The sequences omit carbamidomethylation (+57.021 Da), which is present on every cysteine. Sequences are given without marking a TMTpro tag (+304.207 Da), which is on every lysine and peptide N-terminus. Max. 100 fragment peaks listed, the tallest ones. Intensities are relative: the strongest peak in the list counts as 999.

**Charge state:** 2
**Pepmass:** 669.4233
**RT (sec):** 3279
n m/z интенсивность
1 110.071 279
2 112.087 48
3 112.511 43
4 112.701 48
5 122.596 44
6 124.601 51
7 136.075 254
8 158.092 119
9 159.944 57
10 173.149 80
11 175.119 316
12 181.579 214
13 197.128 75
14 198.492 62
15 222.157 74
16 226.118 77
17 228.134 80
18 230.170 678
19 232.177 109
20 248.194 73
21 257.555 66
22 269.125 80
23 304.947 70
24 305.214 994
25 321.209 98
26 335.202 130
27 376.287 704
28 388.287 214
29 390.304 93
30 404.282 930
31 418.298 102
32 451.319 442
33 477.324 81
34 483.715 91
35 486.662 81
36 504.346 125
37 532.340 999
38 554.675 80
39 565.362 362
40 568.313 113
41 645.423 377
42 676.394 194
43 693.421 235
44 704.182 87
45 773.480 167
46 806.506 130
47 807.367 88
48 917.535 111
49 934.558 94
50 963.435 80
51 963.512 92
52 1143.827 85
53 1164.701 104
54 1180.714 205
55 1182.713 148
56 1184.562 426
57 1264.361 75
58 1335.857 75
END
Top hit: VQGALNK
Estimated probability: 80%
Peak identities: 305.214 = intact tag; 376.287 = a1; 404.282 = b1; 451.319 = y1; 504.346 = a2; 532.340 = b2; 565.362 = y2; 773.480 = b5; 806.506 = y5; 917.535 = y6-17; 934.558 = y6

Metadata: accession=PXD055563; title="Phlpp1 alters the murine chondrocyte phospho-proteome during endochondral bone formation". The material is from Mus musculus. Sample conditions: material: chondrocytes; extract: total protein (unenriched); fraction: 01. Peptides were generated by digestion with trypsin. Acquired on Orbitrap Fusion Lumos.